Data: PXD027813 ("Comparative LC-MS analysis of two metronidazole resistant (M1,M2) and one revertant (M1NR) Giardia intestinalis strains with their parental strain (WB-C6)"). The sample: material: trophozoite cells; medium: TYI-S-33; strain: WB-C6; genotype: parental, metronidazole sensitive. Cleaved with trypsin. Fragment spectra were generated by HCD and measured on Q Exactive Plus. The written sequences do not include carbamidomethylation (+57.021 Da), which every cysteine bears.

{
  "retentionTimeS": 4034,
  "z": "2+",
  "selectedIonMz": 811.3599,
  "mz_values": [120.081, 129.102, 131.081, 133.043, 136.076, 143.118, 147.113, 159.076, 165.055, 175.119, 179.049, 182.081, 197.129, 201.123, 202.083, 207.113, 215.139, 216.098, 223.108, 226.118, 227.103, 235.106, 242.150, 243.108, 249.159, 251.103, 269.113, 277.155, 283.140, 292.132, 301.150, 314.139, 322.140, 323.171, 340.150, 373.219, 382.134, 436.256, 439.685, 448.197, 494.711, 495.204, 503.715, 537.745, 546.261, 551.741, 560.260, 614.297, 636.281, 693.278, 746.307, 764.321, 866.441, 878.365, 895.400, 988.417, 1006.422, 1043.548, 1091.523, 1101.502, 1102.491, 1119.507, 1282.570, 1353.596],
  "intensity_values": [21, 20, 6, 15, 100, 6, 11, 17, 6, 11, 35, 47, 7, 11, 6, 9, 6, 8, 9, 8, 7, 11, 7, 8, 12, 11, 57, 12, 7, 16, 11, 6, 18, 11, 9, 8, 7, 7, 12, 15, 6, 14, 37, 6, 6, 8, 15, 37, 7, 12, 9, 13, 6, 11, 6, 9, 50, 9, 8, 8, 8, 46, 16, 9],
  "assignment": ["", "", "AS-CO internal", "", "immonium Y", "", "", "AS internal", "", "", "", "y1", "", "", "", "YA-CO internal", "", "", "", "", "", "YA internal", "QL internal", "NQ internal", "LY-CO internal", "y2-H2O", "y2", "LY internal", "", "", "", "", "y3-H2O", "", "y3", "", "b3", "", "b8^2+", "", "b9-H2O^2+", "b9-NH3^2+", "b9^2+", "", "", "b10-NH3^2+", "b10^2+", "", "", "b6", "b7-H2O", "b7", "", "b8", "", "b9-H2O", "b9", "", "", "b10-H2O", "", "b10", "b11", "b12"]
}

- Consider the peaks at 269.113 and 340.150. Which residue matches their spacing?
  The gap is 71.037, which matches alanine (A), residue mass 71.037.

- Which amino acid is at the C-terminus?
  Tyrosine, Y.

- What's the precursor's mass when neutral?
  1620.705 Da, where the mass equals 2 times (m/z − 1.00728).

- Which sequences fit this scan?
  EDHPDVANQLYASY
Chance of being right: 99%

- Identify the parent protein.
  Vacuolar ATP synthase subunit B (GL50803_0012216, A8BPV3, Giardia intestinalis), residues 391 to 404.

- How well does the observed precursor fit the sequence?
  Calc. m/z 811.3601, error -0.2 ppm.

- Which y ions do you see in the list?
  y1, y2 and y3.

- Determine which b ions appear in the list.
  b3, b6, b7, b8, b9, b10, b11 and b12.